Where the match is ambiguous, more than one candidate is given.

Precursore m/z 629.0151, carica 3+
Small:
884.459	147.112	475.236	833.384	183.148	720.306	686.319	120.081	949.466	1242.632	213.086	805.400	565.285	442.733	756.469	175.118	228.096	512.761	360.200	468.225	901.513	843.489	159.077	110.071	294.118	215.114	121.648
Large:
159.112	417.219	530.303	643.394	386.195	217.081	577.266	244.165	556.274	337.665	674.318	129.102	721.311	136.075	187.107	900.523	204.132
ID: YRAGEPPLTGSLLIGGAGR
Confidence in the match: firm
PTMs: none
Elemental formula: C83H137N25O25
Theoretical neutral mass: 1884.0217 Da
Error: +0.9 ppm
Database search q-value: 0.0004
Stretches of unproven order: Y1-E5, G16-G18
Assignments: 175.118 is y1, 360.200 is y4, 417.219 is y5, 530.303 is y6, 643.394 is y7, 756.469 is y8, 843.489 is y9, 900.523 is y10, 577.266 is b5, 674.318 is b6, 337.665 is b6(2+), 386.195 is b7(2+), 884.459 is b8, 442.733 is b8(2+), 565.285 is b11(2+), 1242.632 is b12, 215.114 is y2-17, 512.761 is b10-18(2+), 556.274 is b11-18(2+), 159.077 is internal TG, 136.075 is imm(Y)

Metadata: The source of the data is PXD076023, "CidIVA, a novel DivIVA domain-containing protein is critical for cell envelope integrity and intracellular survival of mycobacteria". The protease here was trypsin. Mass spectrometer: orbitrap. Fragmentation method: HCD.